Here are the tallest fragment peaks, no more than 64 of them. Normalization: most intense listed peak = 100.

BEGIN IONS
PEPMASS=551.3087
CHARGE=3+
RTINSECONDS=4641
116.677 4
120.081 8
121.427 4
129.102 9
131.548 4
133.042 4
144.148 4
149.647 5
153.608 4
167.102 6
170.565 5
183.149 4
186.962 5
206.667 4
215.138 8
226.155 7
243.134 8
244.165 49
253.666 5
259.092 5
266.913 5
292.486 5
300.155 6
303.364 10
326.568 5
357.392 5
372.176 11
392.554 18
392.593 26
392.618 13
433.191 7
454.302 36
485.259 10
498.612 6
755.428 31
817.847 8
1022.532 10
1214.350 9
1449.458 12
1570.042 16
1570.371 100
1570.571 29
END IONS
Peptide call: IEELLDAIDSVPLPK
Confidence in the match: 90%
Mass error: -2.3 ppm
Bonds covered: 6 of 14
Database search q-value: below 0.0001
Precursor neutral mass: 1650.904 Da
Residues the ladder does not order: I1-E2, L5-I8, D9-V11, P12-L13, P14-K15
Peak annotations: y2 (244.165), y4 (454.302), y7 (755.428), b2 (243.134), b3 (372.176), b4 (485.259), y1-H2O (129.102), y2-H2O (226.155), a2 (215.138), LDA internal (300.155)

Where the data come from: Source species: Schistosoma mansoni. Sample conditions: material: esophageal fragment of adult worm; time: adult, 45 days after mouse infection. Enzyme: trypsin. Spectrometer: Q Exactive HF.